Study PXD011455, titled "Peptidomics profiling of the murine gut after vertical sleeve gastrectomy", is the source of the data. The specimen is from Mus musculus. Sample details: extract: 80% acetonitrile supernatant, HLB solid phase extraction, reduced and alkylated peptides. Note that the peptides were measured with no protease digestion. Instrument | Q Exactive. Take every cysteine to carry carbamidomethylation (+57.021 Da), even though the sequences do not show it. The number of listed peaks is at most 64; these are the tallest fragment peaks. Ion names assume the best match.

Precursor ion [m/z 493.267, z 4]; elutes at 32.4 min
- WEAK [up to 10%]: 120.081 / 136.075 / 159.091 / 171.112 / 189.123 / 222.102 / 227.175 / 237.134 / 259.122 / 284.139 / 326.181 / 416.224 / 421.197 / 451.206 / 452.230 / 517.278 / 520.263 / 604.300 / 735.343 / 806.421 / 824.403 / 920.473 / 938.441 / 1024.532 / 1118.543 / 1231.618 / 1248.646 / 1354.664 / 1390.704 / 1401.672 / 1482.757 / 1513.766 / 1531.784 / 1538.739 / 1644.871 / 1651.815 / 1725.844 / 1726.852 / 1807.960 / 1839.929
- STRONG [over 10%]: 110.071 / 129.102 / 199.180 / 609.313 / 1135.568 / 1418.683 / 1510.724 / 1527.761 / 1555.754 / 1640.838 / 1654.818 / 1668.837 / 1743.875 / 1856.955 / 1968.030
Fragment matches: 110.071: H immonium | 120.081: F immonium | 159.091: W immonium | 171.112: y2-H2O+ | 189.123: y2+ | 199.180: a2+ | 227.175: b2+ | 237.134: int. HV | 284.139: int. PW | 326.181: y3+ | 421.197: int. PWH | 452.230: y11+++ | 520.263: int. PWHV | 609.313: y5+ | 824.403: y7+ | 920.473: y16-NH3++ | 938.441: y8+ | 1354.664: y11+ | 1482.757: y12+ | 1644.871: b14+ | 1668.837: y14-H2O+ | 1726.852: y15-NH3+ | 1743.875: y15+ | 1839.929: y16-NH3+ | 1856.955: y16+
Top candidate: IIGGFKCKKNSQPWHVA [confident]
Mods: only the fixed ones
Chemical formula: C90H140N26O22S
Calculated mass: 1969.0356 Da
Intensity explained: 51%
Residues the ladder does not order: G3-F5, C7-K9, S11-Q12, P13-W14, V16-A17